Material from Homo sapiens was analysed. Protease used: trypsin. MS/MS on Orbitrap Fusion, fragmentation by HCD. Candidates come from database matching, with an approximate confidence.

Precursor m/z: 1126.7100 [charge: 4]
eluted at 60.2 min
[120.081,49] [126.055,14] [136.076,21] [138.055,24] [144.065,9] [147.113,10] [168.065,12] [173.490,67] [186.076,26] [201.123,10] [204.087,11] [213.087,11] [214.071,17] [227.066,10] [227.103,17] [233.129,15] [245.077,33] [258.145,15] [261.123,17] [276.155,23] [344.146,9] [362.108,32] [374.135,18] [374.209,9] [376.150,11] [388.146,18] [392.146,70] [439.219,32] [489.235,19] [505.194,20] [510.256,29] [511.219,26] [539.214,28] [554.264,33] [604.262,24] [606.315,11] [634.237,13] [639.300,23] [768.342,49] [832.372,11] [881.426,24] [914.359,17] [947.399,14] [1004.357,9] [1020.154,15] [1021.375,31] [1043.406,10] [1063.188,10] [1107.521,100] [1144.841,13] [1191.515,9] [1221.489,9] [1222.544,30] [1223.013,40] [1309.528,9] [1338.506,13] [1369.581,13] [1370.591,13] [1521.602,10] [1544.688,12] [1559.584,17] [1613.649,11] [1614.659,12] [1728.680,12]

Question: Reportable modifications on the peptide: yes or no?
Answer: Yes, the peptide carries oxidation on M29.

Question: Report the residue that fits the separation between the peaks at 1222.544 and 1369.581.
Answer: The gap equals 147.037 and corresponds to methionine (M) with oxidation, which has a residue mass of 147.035.

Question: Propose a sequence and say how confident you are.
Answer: EDFFPDYEENGTDLSGAGDPYLDDIDDEM[+15.9949]DPEIEEAYEK - 99%

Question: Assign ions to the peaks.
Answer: 120.081 immonium F | 136.076 immonium Y | 147.113 y1 | 201.123 LS internal | 213.087 PD internal | 227.066 b2-H2O | 227.103 PE internal | 233.129 PY-CO internal | 245.077 b2 | 258.145 y2-H2O | 261.123 PY internal | 276.155 y2 | 344.146 LDD internal | 374.135 b3-H2O | 374.209 PYL internal | 376.150 PDY internal | 388.146 NGTD internal | 392.146 b3 | 439.219 y3 | 489.235 DPYL internal | 505.194 PDYE internal | 510.256 y4 | 511.219 a4 | 539.214 b4 | 554.264 y9²⁺ | 604.262 PYLDD internal | 634.237 PDYEE internal | 639.300 y5 | 768.342 y6 | 881.426 y7 | 914.359 b7 | 1043.406 b8 | 1107.521 y9 | 1222.544 y10 | 1223.013 y20²⁺ | 1369.581 y11 | 1370.591 y11 isotope | 1559.584 b13 | 1613.649 y13 | 1614.659 y13 isotope | 1728.680 y14

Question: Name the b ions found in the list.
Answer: b2, b3, b4, b7, b8 and b13.

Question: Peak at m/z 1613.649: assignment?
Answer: m/z 1613.649 is identified as y13, representing the last 13 residues (DEMDPEIEEAYEK), charge 1+.

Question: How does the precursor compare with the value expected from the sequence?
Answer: Expected m/z 1126.7090; deviation +0.9 ppm.

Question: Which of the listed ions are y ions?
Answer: y1, y2, y3, y4, y5, y6, y7, y9, y10, y11, y13, y14 and y20.